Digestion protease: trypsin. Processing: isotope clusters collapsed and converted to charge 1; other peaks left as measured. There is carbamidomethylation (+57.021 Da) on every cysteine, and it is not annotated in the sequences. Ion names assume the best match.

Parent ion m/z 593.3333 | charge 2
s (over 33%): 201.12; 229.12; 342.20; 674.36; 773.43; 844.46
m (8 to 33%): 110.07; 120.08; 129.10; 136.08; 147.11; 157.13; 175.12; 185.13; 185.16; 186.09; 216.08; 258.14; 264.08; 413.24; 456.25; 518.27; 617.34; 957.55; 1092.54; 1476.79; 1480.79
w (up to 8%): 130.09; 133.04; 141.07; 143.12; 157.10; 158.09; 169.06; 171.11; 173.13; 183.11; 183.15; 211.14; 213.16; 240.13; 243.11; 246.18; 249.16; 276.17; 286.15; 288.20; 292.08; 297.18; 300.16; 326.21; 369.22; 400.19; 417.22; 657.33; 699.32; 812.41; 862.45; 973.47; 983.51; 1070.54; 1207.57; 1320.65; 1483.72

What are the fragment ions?
175.12 -> y1 +R; 417.22 -> y3 +NQ; 518.27 -> y4 +T; 617.34 -> y5 +V; 674.36 -> y6 +G; 773.43 -> y7 +V; 844.46 -> y8 +A; 957.55 -> y9 +I; 229.12 -> b2 +DI; 342.20 -> b3 +I; 413.24 -> b4 +A; 158.09 -> y1-NH3; 286.15 -> y2-NH3; 400.19 -> y3-NH3; 657.33 -> y6-NH3; 201.12 -> a2; 129.10 -> VG-CO internal; 143.12 -> AV-CO internal; 157.10 -> VG internal; 157.13 -> IA-CO internal; 171.11 -> AV internal; 185.13 -> IA internal; 240.13 -> GVT-H2O internal; 243.11 -> NQ internal; 258.14 -> GVT internal

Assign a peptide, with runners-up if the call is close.
DIIAVGVTNQR [secure]

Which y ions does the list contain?
y1, y3, y4, y5, y6, y7, y8 and y9.

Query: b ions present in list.
b2, b3 and b4.

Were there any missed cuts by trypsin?
Count: 0.